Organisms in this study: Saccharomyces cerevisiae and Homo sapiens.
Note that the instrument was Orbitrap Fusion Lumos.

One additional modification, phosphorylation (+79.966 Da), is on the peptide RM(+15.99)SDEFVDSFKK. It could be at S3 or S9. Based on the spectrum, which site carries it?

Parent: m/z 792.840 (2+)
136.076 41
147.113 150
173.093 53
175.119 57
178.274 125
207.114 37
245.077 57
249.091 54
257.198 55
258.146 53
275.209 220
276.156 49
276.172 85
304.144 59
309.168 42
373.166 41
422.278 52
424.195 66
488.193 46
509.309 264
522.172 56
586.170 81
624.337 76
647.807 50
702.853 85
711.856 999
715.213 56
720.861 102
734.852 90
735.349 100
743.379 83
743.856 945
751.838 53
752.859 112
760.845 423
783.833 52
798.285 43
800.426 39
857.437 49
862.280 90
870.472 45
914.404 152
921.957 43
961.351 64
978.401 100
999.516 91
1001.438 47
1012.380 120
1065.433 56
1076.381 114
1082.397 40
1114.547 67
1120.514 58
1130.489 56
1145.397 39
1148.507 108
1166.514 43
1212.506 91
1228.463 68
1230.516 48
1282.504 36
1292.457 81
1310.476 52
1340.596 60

The fragment evidence, y(4) at 509.309, y(8) at 999.516 and b(8) at 1076.381, agrees with S3 but not with S9. Site: S3. Peptide: RM(+15.99)S(+79.97)DEFVDSFKK.

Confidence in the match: secure
Explained peaks: [(147.113, "y(1)"), (275.209, "y(2)"), (422.278, "y(3)"), (509.309, "y(4)"), (624.337, "y(5)"), (870.472, "y(7)"), (999.516, "y(8)"), (1114.547, "y(9)"), (304.144, "b(2)"), (586.170, "b(4)"), (715.213, "b(5)"), (862.280, "b(6)"), (961.351, "b(7)"), (1076.381, "b(8)"), (1310.476, "b(10)"), (257.198, "y(2)-H2O"), (373.166, "b(3)-H3PO4"), (488.193, "b(4)-H3PO4"), (522.172, "b(4)-CH4SO"), (798.285, "b(6)-CH4SO"), (978.401, "b(8)-H3PO4"), (1012.380, "b(8)-CH4SO"), (1065.433, "b(9)-H3PO4"), (1145.397, "b(9)-H2O"), (1212.506, "b(10)-H3PO4"), (1292.457, "b(10)-H2O"), (1340.596, "b(11)-H3PO4"), (743.856, "parent-H3PO4++"), (760.845, "parent-CH4SO++"), (783.833, "parent-H2O++"), (245.077, "int DE"), (276.172, "int FK")]